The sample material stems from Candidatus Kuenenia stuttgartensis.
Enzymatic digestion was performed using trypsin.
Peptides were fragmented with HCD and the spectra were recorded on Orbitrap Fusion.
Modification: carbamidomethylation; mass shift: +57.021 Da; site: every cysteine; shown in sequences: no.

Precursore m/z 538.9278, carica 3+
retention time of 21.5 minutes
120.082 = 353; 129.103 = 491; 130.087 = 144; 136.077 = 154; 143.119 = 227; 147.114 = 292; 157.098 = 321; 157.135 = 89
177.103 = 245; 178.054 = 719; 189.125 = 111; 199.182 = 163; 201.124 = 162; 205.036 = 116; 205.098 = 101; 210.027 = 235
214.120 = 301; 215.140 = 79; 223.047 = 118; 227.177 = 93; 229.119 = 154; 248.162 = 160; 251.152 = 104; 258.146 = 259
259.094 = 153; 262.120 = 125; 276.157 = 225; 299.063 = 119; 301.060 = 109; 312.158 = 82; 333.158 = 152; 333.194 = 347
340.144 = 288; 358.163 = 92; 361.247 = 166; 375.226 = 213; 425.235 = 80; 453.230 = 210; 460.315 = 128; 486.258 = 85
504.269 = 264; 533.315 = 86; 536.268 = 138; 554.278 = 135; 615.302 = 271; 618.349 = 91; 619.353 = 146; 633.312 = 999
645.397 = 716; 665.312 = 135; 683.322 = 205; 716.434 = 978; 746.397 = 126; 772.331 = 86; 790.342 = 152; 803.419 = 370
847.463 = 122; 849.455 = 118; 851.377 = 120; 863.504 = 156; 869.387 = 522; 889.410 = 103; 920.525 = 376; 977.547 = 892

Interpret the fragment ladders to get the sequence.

A neutral mass of 1613.762 Da follows from the precursor at m/z 538.9278 with charge 3+.

Stepping through the y ions from the C-terminus, beginning from water plus a proton (19.018):
y1 147.114: +128.096 = K
y2 276.157: +129.043 = E
y3 375.226: +99.069 = V
y4 504.269: +129.043 = E
y5 633.312: +129.043 = E
y6 746.397: +113.085 = L/I
y7 803.419: +57.022 = G
Whole peptide (MH+) minus the last y ion: 811.35 = a gap (residues unknown)

b series | from N-terminus | start H+ (1.007):
b 340.144: +339.137 = a gap (residues unknown)
b 453.230: +113.086 = L/I
b 554.278: +101.048 = T
b 683.322: +129.044 = E
b 869.387: +186.065 = possibly W, or A + D, or E + G (order not shown)

Across the two ladders, b 683.322 to the complement of y 803.419: 129.04 = E

So far the sequence reads {339.137}LTEEGLEEVEK, with masses in place of the unread parts. Read L as L or I.

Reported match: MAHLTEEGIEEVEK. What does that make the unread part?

339.137: MAH, 339.137 by calculation
Peptide mass: 1613.761 Da (calculated).

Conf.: 0.99
Ions assigned: y1 = 147.114, y2 = 276.157, y3 = 375.226, y4 = 504.269, y5 = 633.312, y6 = 746.397, y7 = 803.419, b3 = 340.144, b4 = 453.230, b5 = 554.278, b6 = 683.322, b8 = 869.387, y1-18 = 129.103, y1-17 = 130.087, y2-18 = 258.146, y4-18 = 486.258, y5-18 = 615.302, b5-18 = 536.268, b6-18 = 665.312, b6-18(2+) = 333.158, b8-18 = 851.377, a4 = 425.235, internal-EEV = 358.163